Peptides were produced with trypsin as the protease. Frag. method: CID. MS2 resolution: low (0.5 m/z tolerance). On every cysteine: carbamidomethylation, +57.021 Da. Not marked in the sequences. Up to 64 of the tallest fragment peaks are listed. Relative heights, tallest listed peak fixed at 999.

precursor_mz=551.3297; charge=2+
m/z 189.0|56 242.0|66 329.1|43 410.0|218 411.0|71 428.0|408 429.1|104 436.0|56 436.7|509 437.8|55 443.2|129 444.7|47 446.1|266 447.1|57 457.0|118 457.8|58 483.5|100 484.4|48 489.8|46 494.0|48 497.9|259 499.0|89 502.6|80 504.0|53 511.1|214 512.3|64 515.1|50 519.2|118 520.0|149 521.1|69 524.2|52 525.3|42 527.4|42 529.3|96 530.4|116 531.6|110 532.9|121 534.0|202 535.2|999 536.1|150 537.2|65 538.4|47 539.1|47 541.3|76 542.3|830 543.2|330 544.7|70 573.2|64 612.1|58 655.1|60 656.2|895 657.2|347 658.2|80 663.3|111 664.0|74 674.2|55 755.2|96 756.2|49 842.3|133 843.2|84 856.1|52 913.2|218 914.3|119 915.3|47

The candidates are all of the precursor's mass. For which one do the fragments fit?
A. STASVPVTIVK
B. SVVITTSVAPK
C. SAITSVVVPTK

Answer: A
The matched b and y ions number 10 for A, 2 for B and 3 for C.

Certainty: high
Fragment annotation: y(6) = 656.2 | y(7) = 755.2 | y(8) = 842.3 | y(9) = 913.2 | y(9)^2 = 457.0 | b(2) = 189.0 | b(5) = 446.1 | y(4)-NH3 = 443.2 | y(5)-H2O = 541.3 | b(3)-H2O = 242.0 | b(5)-H2O = 428.0 | a(6) = 515.1 | parent-H2O^2 = 542.3 | b(5)-H2O+i = 429.1 | b(5)+i = 447.1 | y(6)+i = 657.2 | y(7)+i = 756.2 | y(8)+i = 843.2 | y(9)+i = 914.3